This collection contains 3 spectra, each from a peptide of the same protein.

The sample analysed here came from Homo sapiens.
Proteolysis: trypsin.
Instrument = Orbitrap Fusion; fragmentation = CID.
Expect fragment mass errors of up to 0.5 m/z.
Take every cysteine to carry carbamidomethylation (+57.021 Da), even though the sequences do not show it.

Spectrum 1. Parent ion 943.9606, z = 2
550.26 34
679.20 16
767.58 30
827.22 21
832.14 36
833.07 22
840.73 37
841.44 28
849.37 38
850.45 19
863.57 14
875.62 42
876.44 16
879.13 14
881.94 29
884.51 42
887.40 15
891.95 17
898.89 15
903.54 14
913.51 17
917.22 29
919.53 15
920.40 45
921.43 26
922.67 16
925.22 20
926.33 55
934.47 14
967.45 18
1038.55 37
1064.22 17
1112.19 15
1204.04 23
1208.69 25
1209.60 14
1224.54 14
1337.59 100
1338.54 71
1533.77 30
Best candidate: AHNQDLGLAGSCLPVFST (confident, 99%)
Fragment assignments: y5 (550.26), b6 (679.20), b15²⁺ (767.58), b8 (849.37), b8 isotope (850.45), b17²⁺ (884.51), b9 (920.40), b9 isotope (921.43), y9 (967.45), y10 (1038.55), y12 (1208.69), y12 isotope (1209.60), b12 (1224.54), b13 (1337.59), b13 isotope (1338.54), b15 (1533.77)

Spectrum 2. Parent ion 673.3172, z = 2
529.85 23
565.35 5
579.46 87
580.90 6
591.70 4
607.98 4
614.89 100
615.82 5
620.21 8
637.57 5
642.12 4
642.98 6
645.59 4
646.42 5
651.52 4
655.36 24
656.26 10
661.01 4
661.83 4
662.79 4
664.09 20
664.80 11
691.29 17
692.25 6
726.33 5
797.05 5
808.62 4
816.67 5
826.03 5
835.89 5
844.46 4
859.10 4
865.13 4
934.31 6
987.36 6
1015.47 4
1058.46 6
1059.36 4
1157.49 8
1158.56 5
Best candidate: CAVCEAPAQAVAV (confident, 99%)
Fragment assignments: b5 (620.21), y7 (655.36), y7 isotope (656.26), parent-H2O²⁺ (664.09), b6 (691.29), b6 isotope (692.25), y8 (726.33), b9 (987.36), y10 (1015.47), b10 (1058.46), b10 isotope (1059.36), b11 (1157.49), b11 isotope (1158.56)

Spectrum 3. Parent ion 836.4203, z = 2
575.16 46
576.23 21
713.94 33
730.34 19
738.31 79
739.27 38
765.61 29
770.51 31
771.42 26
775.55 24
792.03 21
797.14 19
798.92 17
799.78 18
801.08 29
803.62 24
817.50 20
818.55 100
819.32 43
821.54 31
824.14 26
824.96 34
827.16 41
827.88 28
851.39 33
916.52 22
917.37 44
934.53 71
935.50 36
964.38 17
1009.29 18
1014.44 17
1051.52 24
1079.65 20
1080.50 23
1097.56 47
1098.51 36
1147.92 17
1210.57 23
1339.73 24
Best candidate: LWTGYSLLYLEGQE (confident, 99%)
Fragment assignments: y5 (575.16), y5 isotope (576.23), y6 (738.31), y6 isotope (739.27), b7 (821.54), parent-H2O²⁺ (827.16), y7 (851.39), b8-H2O (916.52), b8 (934.53), b8 isotope (935.50), y8 (964.38), y9 (1051.52), b9 (1097.56), b9 isotope (1098.51), b10 (1210.57), b11 (1339.73)

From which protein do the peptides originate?
Collagen alpha-4(IV) chain (COL4A4, P53420).